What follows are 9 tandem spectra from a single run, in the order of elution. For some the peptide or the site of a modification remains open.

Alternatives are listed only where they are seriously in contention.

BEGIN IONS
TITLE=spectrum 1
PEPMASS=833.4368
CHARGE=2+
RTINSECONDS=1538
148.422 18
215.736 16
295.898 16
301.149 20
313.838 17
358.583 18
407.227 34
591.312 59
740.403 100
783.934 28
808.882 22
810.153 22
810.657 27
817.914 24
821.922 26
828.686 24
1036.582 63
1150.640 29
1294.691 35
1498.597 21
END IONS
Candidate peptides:
1. NSVAGSNPAKPGLGSPGR (prob. 90%)
Formula: C69H116N24O24 | Bonds covered: 5 of 17 | Protein: Ankyrin repeat and LEM domain-containing protein 2 (ANKLE2, Q86XL3) | Neutral mass: 1664.859 Da
Interpreted peaks: 301.149: b3 | 740.403: y8 | 1036.582: y11 | 1150.640: y12 | 1294.691: y14

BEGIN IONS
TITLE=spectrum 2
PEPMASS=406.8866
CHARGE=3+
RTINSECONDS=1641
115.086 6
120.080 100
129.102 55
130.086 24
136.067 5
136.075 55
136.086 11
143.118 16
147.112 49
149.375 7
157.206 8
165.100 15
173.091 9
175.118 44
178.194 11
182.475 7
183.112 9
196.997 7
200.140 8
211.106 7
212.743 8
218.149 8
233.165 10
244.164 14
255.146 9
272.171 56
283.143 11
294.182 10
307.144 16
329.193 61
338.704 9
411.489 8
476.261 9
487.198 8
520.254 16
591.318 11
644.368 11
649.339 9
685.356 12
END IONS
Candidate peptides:
1. KKLEDEFPGR (prob. 90%)
Formula: C54H87N15O17 | Bonds covered: 4 of 9 | Protein: Selenoprotein W (SELENOW, P63302) | Neutral mass: 1217.638 Da
Interpreted peaks: 120.080: F immonium | 129.102: b2 2+ | 165.100: y3 2+ | 175.118: y1 | 329.193: y3 | 476.261: y4

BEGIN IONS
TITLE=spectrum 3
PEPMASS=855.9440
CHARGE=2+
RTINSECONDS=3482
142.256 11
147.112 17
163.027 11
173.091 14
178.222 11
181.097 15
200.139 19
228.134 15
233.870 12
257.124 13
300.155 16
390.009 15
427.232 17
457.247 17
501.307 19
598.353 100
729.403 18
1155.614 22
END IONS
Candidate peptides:
1. AEQQVNQLAMPPASVK (prob. 90%)
Formula: C73H123N21O24S | Bonds covered: 3 of 15 | Protein: Sphingosine-1-phosphate transporter SPNS2 (SPNS2, Q8IVW8) | Neutral mass: 1709.873 Da
Interpreted peaks: 147.112: y1 | 173.091: a2 | 200.139: internal-QV-CO | 228.134: internal-QV | 257.124: internal-QQ | 598.353: y6 | 1155.614: y11

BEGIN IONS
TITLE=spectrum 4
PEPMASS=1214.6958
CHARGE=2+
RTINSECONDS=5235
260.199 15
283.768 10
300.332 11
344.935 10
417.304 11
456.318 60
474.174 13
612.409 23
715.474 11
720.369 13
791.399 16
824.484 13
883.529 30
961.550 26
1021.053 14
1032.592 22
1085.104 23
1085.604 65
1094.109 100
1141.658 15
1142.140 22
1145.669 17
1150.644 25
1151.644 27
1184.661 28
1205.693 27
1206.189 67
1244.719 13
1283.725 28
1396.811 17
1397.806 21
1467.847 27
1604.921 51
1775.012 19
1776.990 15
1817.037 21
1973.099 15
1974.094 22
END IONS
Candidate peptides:
1. KLPSVEGLHAIVVSDRDGVPVIK (prob. 99%)
Formula: C109H186N30O32 | Bonds covered: 14 of 22 | Protein: Ragulator complex protein LAMTOR3 (LAMTOR3, Q9UHA4) | Neutral mass: 2427.377 Da
Interpreted peaks: 260.199: y2 | 456.318: y4 | 612.409: y6 | 824.484: b8 | 883.529: y8 | 961.550: b9 | 1032.592: b10 | 1085.104: b21 2+ | 1085.604: y10 | 1094.109: y21 2+ | 1141.658: b22 2+ | 1142.140: y22-NH3 2+ | 1145.669: b11 | 1150.644: y22 2+ | 1184.661: y11 | 1205.693: parent-H2O 2+ | 1206.189: parent-NH3 2+ | 1244.719: b12 | 1283.725: y12 | 1396.811: y13 | 1397.806: y13 isotope | 1467.847: y14 | 1604.921: y15 | 1775.012: y17 | 1973.099: b19 | 1974.094: b19 isotope

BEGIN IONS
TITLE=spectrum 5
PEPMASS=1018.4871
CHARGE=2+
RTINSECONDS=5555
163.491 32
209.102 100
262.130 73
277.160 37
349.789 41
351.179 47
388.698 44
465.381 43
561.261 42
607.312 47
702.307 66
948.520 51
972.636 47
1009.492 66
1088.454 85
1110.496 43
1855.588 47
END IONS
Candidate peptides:
1. HAAATFC(cam)SNQPFALEMIK (prob. 60%)
2. something unlisted (prob. 40%)
Neutral mass: 2034.960 Da
Interpreted peaks: 209.102: b2 | 262.130: b3-H2O | 351.179: b4 | 702.307: b13 2+ | 948.520: y8 | 1088.454: b10

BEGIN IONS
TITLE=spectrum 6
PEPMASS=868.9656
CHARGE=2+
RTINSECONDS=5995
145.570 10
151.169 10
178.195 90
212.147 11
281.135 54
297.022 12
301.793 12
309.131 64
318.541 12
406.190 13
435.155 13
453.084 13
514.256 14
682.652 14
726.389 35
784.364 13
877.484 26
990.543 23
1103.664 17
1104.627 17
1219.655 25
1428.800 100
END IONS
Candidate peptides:
1. GGGHPLDLLSVTLASGSR (prob. 60%)
2. something unlisted (prob. 40%)
Neutral mass: 1735.917 Da
Interpreted peaks: 281.135: a4 | 309.131: b4 | 406.190: b5 | 877.484: y9 | 990.543: y10 | 1428.800: y14

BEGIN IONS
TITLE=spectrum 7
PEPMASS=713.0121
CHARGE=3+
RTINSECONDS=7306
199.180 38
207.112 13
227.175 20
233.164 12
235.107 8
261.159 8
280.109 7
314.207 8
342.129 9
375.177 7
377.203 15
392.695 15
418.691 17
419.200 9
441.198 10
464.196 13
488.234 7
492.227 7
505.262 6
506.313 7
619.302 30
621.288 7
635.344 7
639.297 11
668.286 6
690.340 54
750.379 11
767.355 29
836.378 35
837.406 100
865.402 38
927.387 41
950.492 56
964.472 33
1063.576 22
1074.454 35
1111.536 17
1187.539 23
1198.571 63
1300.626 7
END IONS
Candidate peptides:
1. VPEDPTQC(cam)FLLFANQTEK (prob. 99%)
Formula: C95H145N23O31S | Bonds covered: 11 of 17 | Protein: NADH-cytochrome b5 reductase 1 (CYB5R1, Q9UHQ9) | Neutral mass: 2136.014 Da
Interpreted peaks: 199.180: internal-LL-CO | 227.175: internal-LL | 233.164: internal-FL-CO | 261.159: internal-FL | 342.129: internal-PED | 377.203: y3 | 441.198: b4 | 488.234: y4-NH3 | 505.262: y4 | 619.302: y5 | 621.288: b6-H2O | 639.297: b6 | 668.286: internal-PEDPTQ | 690.340: y6 | 767.355: b7 | 837.406: y7 | 927.387: b8 | 950.492: y8 | 1063.576: y9 | 1074.454: b9 | 1187.539: b10 | 1300.626: b11

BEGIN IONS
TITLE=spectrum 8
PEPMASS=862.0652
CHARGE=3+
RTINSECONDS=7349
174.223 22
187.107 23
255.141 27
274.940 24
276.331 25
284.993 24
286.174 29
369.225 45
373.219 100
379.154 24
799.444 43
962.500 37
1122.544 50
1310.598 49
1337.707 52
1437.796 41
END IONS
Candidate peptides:
1. GTEVDIASGMAIEGMC(cam)YAQNIPTR (prob. 60%)
2. something unlisted (prob. 40%)
Neutral mass: 2583.174 Da
Interpreted peaks: 373.219: y3 | 799.444: y7 | 962.500: y8 | 1122.544: y9 | 1310.598: y11

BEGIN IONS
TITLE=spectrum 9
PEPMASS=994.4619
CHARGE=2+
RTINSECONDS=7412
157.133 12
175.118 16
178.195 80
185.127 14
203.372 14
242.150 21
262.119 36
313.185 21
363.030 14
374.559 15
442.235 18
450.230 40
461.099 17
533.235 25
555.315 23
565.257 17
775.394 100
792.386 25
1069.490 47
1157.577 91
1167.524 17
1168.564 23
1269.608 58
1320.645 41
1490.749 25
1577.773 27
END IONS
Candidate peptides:
1. FNVDGWTVYNPVEEYR (prob. 90%)
Formula: C92H126N22O28 | Bonds covered: 7 of 15 | Protein: Myotubularin (MTM1, Q13496) | Neutral mass: 1986.909 Da
Interpreted peaks: 175.118: y1 | 262.119: b2 | 533.235: b5 | 792.386: y6 | 1069.490: y8 | 1168.564: y9 | 1269.608: y10
Probable second peptide in the scan: AIAELGIYPAVDPLDSTSR (2+, m/z 994.52): 185.127: b2 | 450.230: y4 | 555.315: b6 | 565.257: y5 | 775.394: y7 | 1157.577: y11 | 1320.645: y12 | 1490.749: y14

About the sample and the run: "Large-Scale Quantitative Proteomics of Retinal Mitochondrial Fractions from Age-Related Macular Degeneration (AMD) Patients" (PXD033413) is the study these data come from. Derived from Homo sapiens. Conditions of this sample: material: retinal pigment epithelium, organelle-enriched fraction; clinical group: early AMD (Minnesota Grading System stage 2). Peptides were generated by digestion with trypsin. Mass spectrometer used: Orbitrap Fusion Lumos.